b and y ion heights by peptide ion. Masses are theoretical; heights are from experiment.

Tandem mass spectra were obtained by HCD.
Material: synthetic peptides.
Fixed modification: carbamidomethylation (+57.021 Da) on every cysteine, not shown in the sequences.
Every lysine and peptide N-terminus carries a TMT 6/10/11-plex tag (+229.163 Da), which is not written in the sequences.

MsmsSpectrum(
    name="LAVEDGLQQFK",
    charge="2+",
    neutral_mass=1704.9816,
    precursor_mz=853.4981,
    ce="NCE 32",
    mz=[757.429, 949.567, 414.291, 343.254, 376.276, 513.360, 1363.742, 523.344, 1193.636, 651.403, 642.402, 1064.594, 779.461, 927.535, 1292.705, 1055.593, 1183.652, 814.451, 1330.720, 892.545],
    h=[100, 95, 61, 58, 46, 46, 41, 37, 36, 33, 32, 29, 27, 27, 26, 24, 21, 20, 14, 7],
    annotation=["b5+", "y6+", "b2+", "b1+", "y1+", "b3+", "y10+", "y2+", "y8+", "y3+", "b4+", "y7+", "y4+", "b7+", "y9+", "b8+", "b9+", "b6+", "b10+", "y5+"]
)

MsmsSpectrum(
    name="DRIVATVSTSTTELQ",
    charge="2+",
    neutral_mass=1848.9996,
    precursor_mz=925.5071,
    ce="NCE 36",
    mz=[147.076, 795.930, 260.160, 630.361, 586.845, 680.885, 536.322, 731.409, 492.806, 984.604, 1590.854, 345.197, 1071.636, 885.536, 501.298, 784.488, 852.472, 1259.716, 1172.684, 614.382, 1360.763, 1461.811, 1505.817, 389.203, 490.251],
    h=[100, 78, 58, 54, 40, 40, 31, 29, 22, 20, 19, 15, 15, 13, 12, 11, 11, 10, 9, 5, 5, 5, 3, 2, 2],
    annotation=["y1+", "b13++", "y2+", "b10++", "b9++", "b11++", "b8++", "b12++", "b7++", "b7+", "b13+", "b1+", "b8+", "b6+", "b2+", "b5+", "b14++", "b10+", "b9+", "b3+", "b11+", "b12+", "y14+", "y3+", "y4+"]
)

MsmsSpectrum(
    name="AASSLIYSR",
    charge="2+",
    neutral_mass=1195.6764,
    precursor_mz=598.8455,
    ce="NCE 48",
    mz=[546.308, 175.119, 659.393, 459.276, 301.207, 372.244, 262.151, 425.214, 772.477, 538.298, 896.484, 413.227, 651.382, 738.414, 825.446],
    h=[100, 58, 48, 39, 33, 25, 13, 9, 6, 4, 4, 3, 3, 3, 3],
    annotation=["b4+", "y1+", "b5+", "b3+", "b1+", "b2+", "y2+", "y3+", "b6+", "y4+", "y8+", "y7++", "y5+", "y6+", "y7+"]
)

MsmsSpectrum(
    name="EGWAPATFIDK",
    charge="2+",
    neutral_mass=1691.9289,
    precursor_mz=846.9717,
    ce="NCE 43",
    mz=[376.276, 416.234, 602.314, 359.213, 673.351, 491.303, 604.387, 1020.593, 751.455, 841.441, 852.503, 942.488, 770.403, 923.540, 1091.630, 1089.557, 1317.668],
    h=[100, 81, 67, 52, 36, 26, 13, 12, 8, 6, 6, 4, 3, 3, 3, 1, 1],
    annotation=["y1+", "b2+", "b3+", "b1+", "b4+", "y2+", "y3+", "y7+", "y4+", "b6+", "y5+", "b7+", "b5+", "y6+", "y8+", "b8+", "b10+"]
)

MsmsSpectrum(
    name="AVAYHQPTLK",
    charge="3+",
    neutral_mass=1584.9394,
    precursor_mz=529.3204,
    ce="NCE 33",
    mz=[687.460, 450.250, 634.376, 386.221, 376.276, 771.435, 471.313, 344.234, 489.360, 590.407, 899.494, 400.276, 815.519, 301.207, 408.263, 476.793, 549.301],
    h=[100, 59, 56, 38, 21, 21, 17, 15, 14, 13, 6, 4, 3, 2, 1, 1, 1],
    annotation=["y4+", "b6++", "b4+", "b5++", "y1+", "b5+", "b3+", "y4++", "y2+", "y3+", "b6+", "b2+", "y5+", "b1+", "y5++", "y6++", "b8++"]
)

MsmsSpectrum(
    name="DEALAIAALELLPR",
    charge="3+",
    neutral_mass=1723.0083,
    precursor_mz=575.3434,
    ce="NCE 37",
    mz=[729.398, 658.361, 627.382, 498.340, 811.504, 882.541, 740.466, 272.172, 545.277, 842.482, 385.256, 913.519, 984.556, 175.119, 995.625, 474.240, 345.197, 1066.662],
    h=[100, 40, 34, 28, 26, 25, 24, 22, 19, 17, 13, 10, 9, 7, 5, 4, 2, 1],
    annotation=["b5+", "b4+", "y5+", "y4+", "y7+", "y8+", "y6+", "y2+", "b3+", "b6+", "y3+", "b7+", "b8+", "y1+", "y9+", "b2+", "b1+", "y10+"]
)

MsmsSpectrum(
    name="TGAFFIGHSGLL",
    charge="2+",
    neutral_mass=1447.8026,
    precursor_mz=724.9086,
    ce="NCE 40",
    mz=[753.413, 606.345, 923.519, 459.276, 866.497, 574.309, 530.792, 388.239, 602.819, 331.218, 526.298, 531.293, 245.186, 132.102, 583.320, 389.239, 659.361],
    h=[100, 93, 72, 41, 34, 12, 10, 9, 9, 8, 4, 4, 3, 2, 2, 1, 1],
    annotation=["b5+", "b4+", "b7+", "b3+", "b6+", "b9++", "b8++", "b2+", "b10++", "b1+", "y5+", "y10++", "y2+", "y1+", "y6+", "y4+", "b11++"]
)

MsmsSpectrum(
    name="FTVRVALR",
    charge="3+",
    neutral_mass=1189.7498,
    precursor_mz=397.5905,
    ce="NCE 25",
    mz=[508.826, 458.309, 478.286, 175.119, 367.232, 452.284, 359.240, 377.239, 577.355, 288.203, 357.243, 407.767, 416.766, 229.658, 307.708, 180.124, 903.561],
    h=[100, 73, 71, 66, 61, 55, 48, 25, 23, 12, 11, 11, 8, 7, 4, 3, 2],
    annotation=["b7++", "y4+", "b2+", "y1+", "b4++", "b6++", "y3+", "b1+", "b3+", "y2+", "y6++", "y7++", "b5++", "y4++", "y5++", "y3++", "b6+"]
)

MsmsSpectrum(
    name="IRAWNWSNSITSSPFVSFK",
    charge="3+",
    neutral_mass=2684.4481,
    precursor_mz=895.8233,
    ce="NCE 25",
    mz=[953.566, 610.376, 866.952, 477.287, 729.396, 779.920, 1228.677, 709.445, 523.344, 672.854, 376.276, 1040.598, 823.436, 1127.630, 856.513, 815.438, 1038.547, 520.803, 629.338, 989.013, 1732.897, 870.515, 1143.626, 343.254, 435.761, 528.801, 671.384, 1056.594, 1082.063, 1257.669, 1457.785, 570.393, 572.317, 614.842, 1558.833],
    h=[100, 67, 55, 35, 35, 28, 28, 27, 23, 23, 22, 22, 20, 20, 13, 10, 10, 8, 8, 8, 7, 5, 5, 3, 3, 3, 3, 3, 3, 3, 3, 2, 2, 2, 2],
    annotation=["y6+", "y3+", "b13++", "y6++", "b10++", "b11++", "y9+", "y4+", "y2+", "b9++", "y1+", "y7+", "b12++", "y8+", "y5+", "y13++", "b16++", "y7++", "b8++", "b15++", "b13+", "b5+", "b7+", "b1+", "b5++", "b6++", "y10++", "b6+", "b17++", "b8+", "b10+", "b3+", "b7++", "y9++", "b11+"]
)

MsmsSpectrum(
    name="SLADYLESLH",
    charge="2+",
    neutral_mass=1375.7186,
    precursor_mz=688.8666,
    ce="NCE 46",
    mz=[156.077, 616.350, 779.414, 317.202, 430.286, 501.323, 892.498, 269.161, 1021.540, 356.193],
    h=[100, 81, 24, 18, 14, 10, 6, 5, 3, 2],
    annotation=["y1+", "b4+", "b5+", "b1+", "b2+", "b3+", "b6+", "y2+", "b7+", "y3+"]
)

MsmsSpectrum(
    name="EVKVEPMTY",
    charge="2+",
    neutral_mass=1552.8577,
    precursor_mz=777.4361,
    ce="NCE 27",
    mz=[522.329, 636.375, 686.899, 1043.650, 570.855, 511.222, 283.129, 457.807, 914.608, 815.539, 359.213, 1096.591, 1195.659, 458.281, 1271.743, 182.081, 640.265],
    h=[100, 62, 52, 41, 23, 18, 10, 10, 10, 9, 8, 6, 6, 5, 5, 2, 2],
    annotation=["b5++", "b7++", "b8++", "b5+", "b6++", "y4+", "y2+", "b4++", "b4+", "b3+", "b1+", "y7+", "y8+", "b2+", "b7+", "y1+", "y5+"]
)

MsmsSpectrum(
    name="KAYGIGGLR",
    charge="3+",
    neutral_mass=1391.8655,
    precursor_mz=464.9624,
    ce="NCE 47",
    mz=[175.119, 439.779, 411.268, 329.736, 294.218, 402.246, 524.831, 572.352, 806.452, 496.321, 735.415, 288.203, 587.428, 345.224, 515.330, 553.342, 878.550, 658.465],
    h=[100, 82, 42, 28, 26, 26, 22, 22, 16, 15, 15, 10, 9, 8, 8, 6, 6, 4],
    annotation=["y1+", "b4++", "b3++", "b2++", "b1++", "y4+", "b6++", "y6+", "y8+", "b5++", "y7+", "y2+", "b1+", "y3+", "y5+", "b7++", "b4+", "b2+"]
)

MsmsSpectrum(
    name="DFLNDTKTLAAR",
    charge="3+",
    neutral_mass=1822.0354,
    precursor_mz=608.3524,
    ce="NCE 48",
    mz=[345.197, 175.119, 492.266, 605.350, 834.419, 719.393, 317.193, 495.319, 531.325, 430.277, 246.156, 646.866, 697.390, 935.467, 739.930, 789.451, 1218.700, 444.795, 552.832, 666.396, 989.630, 888.583],
    h=[100, 81, 63, 25, 21, 13, 12, 12, 12, 11, 10, 8, 5, 5, 4, 4, 3, 2, 2, 2, 2, 1],
    annotation=["b1+", "y1+", "b2+", "b3+", "b5+", "b4+", "y3+", "y7++", "y5+", "y4+", "y2+", "b7++", "b8++", "b6+", "y11++", "b10++", "y9+", "y6++", "y8++", "y10++", "y7+", "y6+"]
)